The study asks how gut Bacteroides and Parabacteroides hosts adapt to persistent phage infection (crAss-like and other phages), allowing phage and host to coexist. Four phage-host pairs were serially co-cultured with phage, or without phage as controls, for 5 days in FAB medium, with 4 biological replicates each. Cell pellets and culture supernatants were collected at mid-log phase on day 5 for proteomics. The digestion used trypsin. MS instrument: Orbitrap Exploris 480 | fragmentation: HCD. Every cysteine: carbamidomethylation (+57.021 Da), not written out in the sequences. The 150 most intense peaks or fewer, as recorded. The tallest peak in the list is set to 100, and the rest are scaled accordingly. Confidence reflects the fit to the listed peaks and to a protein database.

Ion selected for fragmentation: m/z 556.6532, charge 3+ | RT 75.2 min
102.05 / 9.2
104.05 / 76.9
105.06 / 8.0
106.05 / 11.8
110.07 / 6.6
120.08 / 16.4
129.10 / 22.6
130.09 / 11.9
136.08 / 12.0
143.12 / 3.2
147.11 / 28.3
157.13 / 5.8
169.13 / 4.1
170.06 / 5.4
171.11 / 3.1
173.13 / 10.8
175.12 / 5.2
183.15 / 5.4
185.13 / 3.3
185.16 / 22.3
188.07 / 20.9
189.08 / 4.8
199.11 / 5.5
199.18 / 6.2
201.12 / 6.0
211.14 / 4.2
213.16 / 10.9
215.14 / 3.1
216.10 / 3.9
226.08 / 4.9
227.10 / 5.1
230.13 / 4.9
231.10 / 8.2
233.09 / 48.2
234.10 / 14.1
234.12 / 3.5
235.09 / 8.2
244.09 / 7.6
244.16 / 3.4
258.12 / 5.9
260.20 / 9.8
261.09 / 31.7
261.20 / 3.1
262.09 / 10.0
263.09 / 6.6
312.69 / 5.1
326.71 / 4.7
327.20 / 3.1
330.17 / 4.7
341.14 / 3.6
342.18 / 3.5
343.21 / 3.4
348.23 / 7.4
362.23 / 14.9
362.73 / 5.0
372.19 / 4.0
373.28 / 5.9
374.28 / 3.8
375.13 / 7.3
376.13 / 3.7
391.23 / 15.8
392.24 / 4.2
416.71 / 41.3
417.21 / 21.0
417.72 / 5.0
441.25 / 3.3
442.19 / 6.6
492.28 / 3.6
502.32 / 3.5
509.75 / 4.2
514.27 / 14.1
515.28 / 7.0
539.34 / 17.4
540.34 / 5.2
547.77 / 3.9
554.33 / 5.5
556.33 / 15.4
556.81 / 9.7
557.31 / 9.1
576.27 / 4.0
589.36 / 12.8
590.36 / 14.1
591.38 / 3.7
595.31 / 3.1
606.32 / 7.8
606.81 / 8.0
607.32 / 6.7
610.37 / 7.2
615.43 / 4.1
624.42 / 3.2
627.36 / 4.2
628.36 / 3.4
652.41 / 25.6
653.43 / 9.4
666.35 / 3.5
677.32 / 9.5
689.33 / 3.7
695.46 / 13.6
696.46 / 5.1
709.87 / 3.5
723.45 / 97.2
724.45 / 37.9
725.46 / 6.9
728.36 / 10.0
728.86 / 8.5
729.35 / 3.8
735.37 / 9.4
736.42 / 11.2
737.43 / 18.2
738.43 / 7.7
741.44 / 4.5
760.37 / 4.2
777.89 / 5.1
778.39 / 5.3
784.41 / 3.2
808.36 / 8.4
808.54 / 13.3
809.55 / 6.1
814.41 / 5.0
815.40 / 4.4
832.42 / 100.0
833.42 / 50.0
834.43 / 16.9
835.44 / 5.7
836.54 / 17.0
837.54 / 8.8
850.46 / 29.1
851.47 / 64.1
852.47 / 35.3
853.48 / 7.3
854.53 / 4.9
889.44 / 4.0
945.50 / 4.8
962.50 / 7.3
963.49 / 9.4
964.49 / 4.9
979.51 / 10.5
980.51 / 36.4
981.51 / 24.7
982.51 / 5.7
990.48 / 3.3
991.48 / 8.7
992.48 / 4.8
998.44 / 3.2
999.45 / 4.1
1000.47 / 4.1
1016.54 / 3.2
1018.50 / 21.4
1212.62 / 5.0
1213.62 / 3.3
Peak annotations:
832.42	y7
723.45	b7
833.42	y7+i
416.71	y7(2+)
724.45	b7+i
147.11	y1
652.41	b6
129.10	y1-H2O
417.21	y7(2+)+i
836.54	b8
834.43	y7+2i
120.08	imm(F)
391.23	y3
362.23	b7(2+)
695.46	a7
808.54	a8
130.09	y1-NH3
735.37	y6
102.05	imm(E)
837.54	b8+i
606.32	y5
725.46	b7+2i
442.19	internal PENT
809.55	a8+i
835.44	y7+3i
696.46	a7+i
814.41	y7-H2O
362.73	b7(2+)+i
417.72	y7(2+)+2i
945.50	y8
326.71	b6(2+)
392.24	y3+i
492.28	y4
341.14	internal PEN
343.21	b3
624.42	a6
1016.54	y9
Peptide: SRVPVLAIPENTPFK
Est. probability: 0.99
Not ruled out: none
Mass error: -1.7 ppm
Observed mass: 1666.938 Da
Probable second peptide in the scan: MENFSELIK, 2+, precursor 555.78. Ions: y2 260.20, b2 261.09, y3 373.28, b3 375.13, y4 502.32, y5 589.36, y6 736.42, y7 850.46, y8 979.51